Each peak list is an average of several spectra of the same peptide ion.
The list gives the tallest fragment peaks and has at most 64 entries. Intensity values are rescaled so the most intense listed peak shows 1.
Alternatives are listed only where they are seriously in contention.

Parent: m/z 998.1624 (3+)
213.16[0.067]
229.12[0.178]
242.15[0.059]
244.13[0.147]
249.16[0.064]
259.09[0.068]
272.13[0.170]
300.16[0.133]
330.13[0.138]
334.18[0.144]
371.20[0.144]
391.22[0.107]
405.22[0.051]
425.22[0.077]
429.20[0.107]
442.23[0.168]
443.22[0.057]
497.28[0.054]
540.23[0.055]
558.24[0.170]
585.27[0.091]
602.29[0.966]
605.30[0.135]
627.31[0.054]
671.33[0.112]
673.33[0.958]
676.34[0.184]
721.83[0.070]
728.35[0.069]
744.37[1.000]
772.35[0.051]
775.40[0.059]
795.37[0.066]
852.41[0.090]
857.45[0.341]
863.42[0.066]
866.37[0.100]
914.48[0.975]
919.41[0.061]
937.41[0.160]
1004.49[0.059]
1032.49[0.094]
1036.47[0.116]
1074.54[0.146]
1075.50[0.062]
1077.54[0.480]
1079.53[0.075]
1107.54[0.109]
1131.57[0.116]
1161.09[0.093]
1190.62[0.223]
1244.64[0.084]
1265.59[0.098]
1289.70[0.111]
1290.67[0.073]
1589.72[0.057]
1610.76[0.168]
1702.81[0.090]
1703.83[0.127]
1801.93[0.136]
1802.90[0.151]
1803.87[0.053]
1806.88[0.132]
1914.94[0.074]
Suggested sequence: (+56.03)-DVVAYAVQNGIPVPTFSAAVAYYDSYR [0.90]
Mods: propionylation on the N-terminus
Elemental formula: C139H202N32O42
Calculated mass: 2991.4654 Da
Protein: 6-phosphogluconate dehydrogenase, decarboxylating (gnd, P00350)
Taxon: Escherichia coli
Ion assignments:
y3: 425.22
y4: 540.23
y6: 866.37
y7: 937.41
y8: 1036.47
y9: 1107.54
y11: 1265.59
y14: 1610.76
y16: 1806.88
y7-H2O: 919.41

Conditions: Species: Escherichia coli. MS/MS fragmentation: HCD.